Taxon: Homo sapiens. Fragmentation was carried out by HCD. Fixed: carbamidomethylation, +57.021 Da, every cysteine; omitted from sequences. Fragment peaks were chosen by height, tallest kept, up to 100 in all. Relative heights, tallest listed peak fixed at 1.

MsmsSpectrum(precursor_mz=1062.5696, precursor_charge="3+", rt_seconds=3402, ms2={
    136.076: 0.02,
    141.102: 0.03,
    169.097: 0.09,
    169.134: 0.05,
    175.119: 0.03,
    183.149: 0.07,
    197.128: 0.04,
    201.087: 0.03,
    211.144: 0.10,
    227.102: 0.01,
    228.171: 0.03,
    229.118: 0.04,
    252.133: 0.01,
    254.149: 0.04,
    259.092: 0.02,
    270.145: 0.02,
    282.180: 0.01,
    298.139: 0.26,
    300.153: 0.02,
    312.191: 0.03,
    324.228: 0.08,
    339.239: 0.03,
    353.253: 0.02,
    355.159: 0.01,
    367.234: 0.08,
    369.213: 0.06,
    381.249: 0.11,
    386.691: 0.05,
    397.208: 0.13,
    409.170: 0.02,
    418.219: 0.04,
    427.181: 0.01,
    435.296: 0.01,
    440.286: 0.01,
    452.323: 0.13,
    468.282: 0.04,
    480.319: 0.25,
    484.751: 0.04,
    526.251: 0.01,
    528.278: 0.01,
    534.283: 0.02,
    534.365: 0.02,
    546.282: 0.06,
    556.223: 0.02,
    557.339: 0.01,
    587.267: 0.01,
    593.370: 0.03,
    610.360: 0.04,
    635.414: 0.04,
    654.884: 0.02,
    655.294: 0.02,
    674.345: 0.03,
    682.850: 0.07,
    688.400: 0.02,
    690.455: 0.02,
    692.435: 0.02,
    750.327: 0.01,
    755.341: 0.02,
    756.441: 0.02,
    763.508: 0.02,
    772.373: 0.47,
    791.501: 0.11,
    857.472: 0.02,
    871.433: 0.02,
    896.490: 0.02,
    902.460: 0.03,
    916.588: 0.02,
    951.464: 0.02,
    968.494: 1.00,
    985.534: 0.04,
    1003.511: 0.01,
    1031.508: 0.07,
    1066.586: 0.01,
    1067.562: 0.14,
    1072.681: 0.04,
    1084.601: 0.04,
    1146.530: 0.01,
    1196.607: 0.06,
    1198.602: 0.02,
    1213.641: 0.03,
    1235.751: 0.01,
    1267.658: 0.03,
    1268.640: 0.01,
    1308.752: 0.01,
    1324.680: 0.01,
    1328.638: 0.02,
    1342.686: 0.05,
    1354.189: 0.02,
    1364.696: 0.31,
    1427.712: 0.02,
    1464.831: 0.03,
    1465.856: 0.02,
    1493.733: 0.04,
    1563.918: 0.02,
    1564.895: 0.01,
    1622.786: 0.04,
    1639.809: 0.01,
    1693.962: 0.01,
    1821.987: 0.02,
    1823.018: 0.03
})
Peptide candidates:
1) GVPLLPLTPAIYTGAVEEPAEVPVPEQGWR, probability 99%
Molecular formula: C148H229N35O43
Theoretical neutral mass: 3184.6809 Da
Error: +1.9 ppm
Matched intensity: 80%
Species: Homo sapiens
Observed mass: 3184.687 Da
Fragment ions: {"y1": 175.119, "y3": 418.219, "y4": 546.282, "y6": 772.373, "y6 2+": 386.691, "y7": 871.433, "y8": 968.494, "y8 2+": 484.751, "y9": 1067.562, "y9 2+": 534.283, "y10": 1196.607, "y12": 1364.696, "y12 2+": 682.850, "y13": 1493.733, "y14": 1622.786, "b3": 254.149, "b4": 367.234, "b5": 480.319, "b7": 690.455, "b8": 791.501, "b11": 1072.681, "b12": 1235.751, "b15": 1464.831, "b16": 1563.918, "b18": 1821.987, "y6-NH3": 755.341, "y8-NH3": 951.464, "y12-NH3 2+": 674.345, "a4": 339.239, "a5": 452.323, "a8": 763.508, "internal-PA-CO": 141.102, "internal-PA": 169.097, "internal-VP-CO": 169.134, "internal-PL-CO": 183.149, "internal-VP": 197.128, "internal-AE": 201.087, "internal-PL": 211.144, "internal-EP": 227.102, "internal-VE": 229.118, "internal-TPA-H2O": 252.133, "internal-EE": 259.092, "internal-TPA": 270.145, "internal-PAI": 282.180, "internal-EPA": 298.139, "internal-AVE": 300.153, "internal-PLT": 312.191, "internal-PLL": 324.228, "internal-PEQ": 355.159, "internal-PAEV": 397.208, "internal-EEPA": 427.181, "internal-PLLPL": 534.365, "internal-PLTPAI": 593.370, "internal-PLLPLT": 635.414, "imm Y": 136.076}